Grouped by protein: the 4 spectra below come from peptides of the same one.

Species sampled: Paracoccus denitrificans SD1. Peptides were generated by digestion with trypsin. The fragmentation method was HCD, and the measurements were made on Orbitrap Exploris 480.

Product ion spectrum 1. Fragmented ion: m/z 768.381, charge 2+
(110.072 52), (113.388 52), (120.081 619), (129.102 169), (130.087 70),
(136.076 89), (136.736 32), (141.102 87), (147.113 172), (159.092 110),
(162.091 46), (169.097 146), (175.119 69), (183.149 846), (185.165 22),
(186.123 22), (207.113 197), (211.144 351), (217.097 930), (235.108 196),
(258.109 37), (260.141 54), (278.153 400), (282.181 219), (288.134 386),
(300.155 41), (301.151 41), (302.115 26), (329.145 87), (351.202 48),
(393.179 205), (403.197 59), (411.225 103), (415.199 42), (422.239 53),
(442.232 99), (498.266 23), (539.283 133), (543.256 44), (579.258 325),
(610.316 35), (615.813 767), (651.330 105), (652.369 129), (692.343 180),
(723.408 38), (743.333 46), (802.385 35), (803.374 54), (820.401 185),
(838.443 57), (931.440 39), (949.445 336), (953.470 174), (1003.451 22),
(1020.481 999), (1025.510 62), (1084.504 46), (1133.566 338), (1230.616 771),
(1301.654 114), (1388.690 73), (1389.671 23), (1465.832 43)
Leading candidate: FSAPIAEQIWDMK
ID confidence: very strong
Marked peaks: 120.081: imm F; 129.102: y1-H2O; 130.087: y1-NH3; 141.102: AP-CO internal; 147.113: y1; 159.092: imm W; 169.097: AP internal; 183.149: PI-CO internal; 207.113: a2; 211.144: PI internal; 217.097: b2-H2O; 235.108: b2; 258.109: EQ internal; 260.141: y2-H2O; 278.153: y2; 282.181: API internal; 288.134: b3-H2O; 302.115: WD internal; 329.145: AEQ internal; 393.179: y3; 403.197: b4; 411.225: PIAE internal; 415.199: IWD internal; 442.232: IAEQ internal; 498.266: b5-H2O; 539.283: PIAEQ internal; 543.256: QIWD internal; 579.258: y4; 615.813: y10 2+; 651.330: y11 2+; 652.369: PIAEQI internal; 692.343: y5; 802.385: y6-H2O; 803.374: y6-NH3; 820.401: y6; 931.440: y7-H2O; 949.445: y7; 1003.451: y8-NH3; 1020.481: y8; 1133.566: y9; 1230.616: y10; 1301.654: y11; 1388.690: y12

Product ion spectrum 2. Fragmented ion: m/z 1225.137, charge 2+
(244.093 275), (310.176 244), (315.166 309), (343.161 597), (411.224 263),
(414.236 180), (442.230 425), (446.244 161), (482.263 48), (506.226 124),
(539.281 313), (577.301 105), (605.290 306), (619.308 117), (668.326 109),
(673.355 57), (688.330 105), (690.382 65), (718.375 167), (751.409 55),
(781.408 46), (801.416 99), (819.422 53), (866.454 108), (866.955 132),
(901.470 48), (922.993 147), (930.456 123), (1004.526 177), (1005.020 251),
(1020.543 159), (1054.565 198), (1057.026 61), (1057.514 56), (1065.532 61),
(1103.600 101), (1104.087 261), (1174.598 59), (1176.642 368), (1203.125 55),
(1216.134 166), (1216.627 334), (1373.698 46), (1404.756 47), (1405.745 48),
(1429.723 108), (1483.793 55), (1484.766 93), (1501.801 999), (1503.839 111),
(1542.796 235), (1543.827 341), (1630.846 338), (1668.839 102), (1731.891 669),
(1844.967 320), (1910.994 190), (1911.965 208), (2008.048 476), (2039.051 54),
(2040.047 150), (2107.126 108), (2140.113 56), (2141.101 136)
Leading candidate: GADVVYLTEPLDRPAALEGATYK
ID confidence: very strong
Marked peaks: 244.093: b3; 310.176: y2; 315.166: a4; 343.161: b4; 411.224: y3; 414.236: a5; 442.230: b5; 482.263: y4; 539.281: y5; 577.301: a6; 605.290: b6; 668.326: y6; 690.382: a7; 718.375: b7; 751.409: y14 2+; 781.408: y7; 801.416: b8-H2O; 819.422: b8; 866.454: y16 2+; 866.955: y16 2+ isotope; 922.993: y17 2+; 930.456: b9-H2O; 1004.526: y18 2+; 1005.020: y18 2+ isotope; 1020.543: y10; 1103.600: y20 2+; 1176.642: y11; 1216.134: precursor-H2O 2+; 1216.627: precursor-NH3 2+; 1404.756: y13; 1429.723: b13; 1483.793: y14-H2O; 1484.766: y14-NH3; 1501.801: y14; 1630.846: y15; 1668.839: b16; 1731.891: y16; 1844.967: y17; 1910.994: b18; 2008.048: y18; 2039.051: b20; 2107.126: y19; 2140.113: b21; 2141.101: b21 isotope

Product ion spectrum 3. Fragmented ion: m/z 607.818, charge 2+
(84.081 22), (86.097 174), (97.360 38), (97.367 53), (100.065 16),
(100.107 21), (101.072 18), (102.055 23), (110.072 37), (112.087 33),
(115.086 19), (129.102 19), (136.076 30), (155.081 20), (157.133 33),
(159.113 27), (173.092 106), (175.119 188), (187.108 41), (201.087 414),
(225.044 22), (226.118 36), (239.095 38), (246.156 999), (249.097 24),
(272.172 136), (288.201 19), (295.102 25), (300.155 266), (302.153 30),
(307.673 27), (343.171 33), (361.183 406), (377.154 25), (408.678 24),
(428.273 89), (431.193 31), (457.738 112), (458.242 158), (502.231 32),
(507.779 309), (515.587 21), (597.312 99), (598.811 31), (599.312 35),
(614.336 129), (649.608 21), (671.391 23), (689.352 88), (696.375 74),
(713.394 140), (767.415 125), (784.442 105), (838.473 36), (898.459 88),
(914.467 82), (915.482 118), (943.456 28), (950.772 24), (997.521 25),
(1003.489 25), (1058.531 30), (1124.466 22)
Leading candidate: AEVMAVGERPR
ID confidence: very strong
Marked peaks: 102.055: imm E; 112.087: imm R-NH3; 173.092: a2; 175.119: y1; 201.087: b2; 272.172: y2; 300.155: b3; 302.153: VMA internal; 307.673: y5 2+; 343.171: GER internal; 428.273: y3; 431.193: b4; 458.242: y8 2+; 502.231: b5; 507.779: y9 2+; 597.312: y5-NH3; 598.811: precursor-H2O 2+; 599.312: precursor-NH3 2+; 614.336: y5; 696.375: y6-NH3; 713.394: y6; 767.415: y7-NH3; 784.442: y7; 898.459: y8-NH3; 915.482: y8; 943.456: b9; 997.521: y9-NH3

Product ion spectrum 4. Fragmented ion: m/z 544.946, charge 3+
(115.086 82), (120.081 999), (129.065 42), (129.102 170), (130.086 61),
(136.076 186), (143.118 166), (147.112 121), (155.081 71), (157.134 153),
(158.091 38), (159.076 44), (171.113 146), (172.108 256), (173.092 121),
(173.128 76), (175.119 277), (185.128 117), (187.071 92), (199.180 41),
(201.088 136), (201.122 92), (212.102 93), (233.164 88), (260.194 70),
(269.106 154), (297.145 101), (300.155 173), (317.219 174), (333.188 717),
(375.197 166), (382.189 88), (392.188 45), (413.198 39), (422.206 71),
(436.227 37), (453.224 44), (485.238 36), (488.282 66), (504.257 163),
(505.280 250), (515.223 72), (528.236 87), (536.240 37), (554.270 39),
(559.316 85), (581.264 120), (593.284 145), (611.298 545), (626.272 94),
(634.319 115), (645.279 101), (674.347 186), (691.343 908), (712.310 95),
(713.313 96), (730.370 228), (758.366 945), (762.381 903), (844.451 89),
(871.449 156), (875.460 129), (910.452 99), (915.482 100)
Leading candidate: HMIATGFLAGEGMGLK
ID confidence: very strong
Marked peaks: 120.081: imm F; 129.065: AG internal; 129.102: y1-H2O; 130.086: y1-NH3; 143.118: GL-CO internal; 147.112: y1; 155.081: AT-H2O internal; 157.134: IA-CO internal; 159.076: TG internal; 171.113: GL internal; 173.092: AT internal; 185.128: IA internal; 187.071: GE internal; 260.194: y2; 269.106: b2; 297.145: b6-H2O 2+; 317.219: y3; 382.189: b3; 436.227: b8 2+; 453.224: b4; 505.280: y5; 554.270: b5; 593.284: b12 2+; 611.298: b6; 634.319: y6; 674.347: y14-NH3 2+; 691.343: y7; 730.370: a7; 758.366: b7; 762.381: y8; 871.449: b8; 875.460: y9

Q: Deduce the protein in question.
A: Vitamin B12-dependent ribonucleotide reductase (Pden_0951, A1B0L8).

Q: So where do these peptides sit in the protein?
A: FSAPIAEQIWDMK (4-16), GADVVYLTEPLDRPAALEGATYK (576-598), HMIATGFLAGEGMGLK (694-709), AEVMAVGERPR (714-724).

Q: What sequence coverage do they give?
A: The peptides cover 63 of the 754 residues, i.e. 8%.